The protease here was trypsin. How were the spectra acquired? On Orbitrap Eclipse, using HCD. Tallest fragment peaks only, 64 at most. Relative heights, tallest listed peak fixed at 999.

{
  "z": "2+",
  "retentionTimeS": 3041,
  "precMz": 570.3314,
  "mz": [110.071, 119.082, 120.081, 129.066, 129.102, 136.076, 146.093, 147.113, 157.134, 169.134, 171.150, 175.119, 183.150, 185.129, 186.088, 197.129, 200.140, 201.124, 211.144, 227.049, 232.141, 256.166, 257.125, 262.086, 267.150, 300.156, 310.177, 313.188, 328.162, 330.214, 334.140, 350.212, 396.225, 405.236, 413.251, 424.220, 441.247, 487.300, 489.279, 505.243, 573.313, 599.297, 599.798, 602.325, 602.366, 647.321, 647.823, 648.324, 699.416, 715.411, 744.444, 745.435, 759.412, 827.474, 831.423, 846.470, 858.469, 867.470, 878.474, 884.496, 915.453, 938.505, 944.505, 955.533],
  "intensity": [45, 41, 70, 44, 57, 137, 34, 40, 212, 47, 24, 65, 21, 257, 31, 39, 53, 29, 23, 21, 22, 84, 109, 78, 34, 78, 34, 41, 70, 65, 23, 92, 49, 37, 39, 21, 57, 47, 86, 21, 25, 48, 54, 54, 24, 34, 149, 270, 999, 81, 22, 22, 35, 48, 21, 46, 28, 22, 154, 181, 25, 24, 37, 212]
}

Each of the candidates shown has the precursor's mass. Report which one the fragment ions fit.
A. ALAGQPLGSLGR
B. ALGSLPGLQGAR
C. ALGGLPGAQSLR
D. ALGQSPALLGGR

Choice A, ALAGQPLGSLGR. Totals of matched b and y ions: 13 for A, 3 for B, 3 for C and 4 for D.

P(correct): 99%
Fragment matches: 129.066 is int AG; 157.134 is a2; 175.119 is y1; 183.150 is int PL-CO; 185.129 is b2; 186.088 is int GQ; 201.124 is int SL; 211.144 is int PL; 232.141 is y2; 256.166 is b3; 257.125 is int AGQ; 313.188 is b4; 350.212 is y7++; 396.225 is int GQPL; 405.236 is y8-H2O++; 413.251 is a5; 424.220 is b5-NH3; 441.247 is b5; 489.279 is y5; 602.366 is y6; 699.416 is y7; 827.474 is y8; 867.470 is y9-NH3; 884.496 is y9; 938.505 is y10-NH3; 955.533 is y10